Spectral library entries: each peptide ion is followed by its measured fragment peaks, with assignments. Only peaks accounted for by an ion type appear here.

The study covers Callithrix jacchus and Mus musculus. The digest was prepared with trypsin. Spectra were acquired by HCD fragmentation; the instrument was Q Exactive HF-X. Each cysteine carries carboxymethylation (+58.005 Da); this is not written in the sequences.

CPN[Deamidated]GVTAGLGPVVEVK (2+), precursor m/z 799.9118
m/z:129.102 y:100 annotation:y1-H2O
m/z:130.086 y:29 annotation:y1-NH3
m/z:134.027 y:17 annotation:a1
m/z:147.113 y:52 annotation:y1
m/z:231.079 y:22 annotation:a2
m/z:241.063 y:16 annotation:b2-H2O
m/z:242.149 y:9 annotation:internal AGL
m/z:246.180 y:26 annotation:y2
m/z:254.148 y:10 annotation:internal GPV
m/z:270.107 y:19 annotation:internal PN[Deamidated]G
m/z:356.090 y:18 annotation:b3-H2O
m/z:357.217 y:19 annotation:y3-H2O
m/z:369.176 y:16 annotation:internal PN[Deamidated]GV
m/z:374.100 y:17 annotation:b3
m/z:375.221 y:19 annotation:y3
m/z:413.112 y:34 annotation:b4-H2O
m/z:431.122 y:42 annotation:b4
m/z:474.289 y:21 annotation:y4
m/z:502.194 y:59 annotation:a5
m/z:530.193 y:27 annotation:b5
m/z:613.225 y:13 annotation:b6-H2O
m/z:670.416 y:21 annotation:y6
m/z:727.434 y:45 annotation:y7
m/z:840.510 y:15 annotation:y8
m/z:897.539 y:59 annotation:y9
m/z:968.573 y:41 annotation:y10
m/z:1069.623 y:83 annotation:y11
m/z:1225.702 y:15 annotation:y13
Confidence in the match: 0.99

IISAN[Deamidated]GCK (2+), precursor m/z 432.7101
m/z:84.081 y:7 annotation:K-NH3 immonium
m/z:86.097 y:100 annotation:L/I immonium
m/z:129.102 y:12 annotation:y1-H2O
m/z:130.086 y:2 annotation:y1-NH3
m/z:147.113 y:9 annotation:y1
m/z:159.076 y:3 annotation:internal SA
m/z:173.128 y:5 annotation:internal IS-CO
m/z:199.180 y:33 annotation:a2
m/z:201.124 y:4 annotation:internal IS
m/z:227.174 y:6 annotation:b2
m/z:308.127 y:3 annotation:y2
m/z:365.147 y:9 annotation:y3
m/z:480.175 y:7 annotation:y4
m/z:551.212 y:2 annotation:y5
m/z:638.245 y:9 annotation:y6
Confidence in the match: 0.99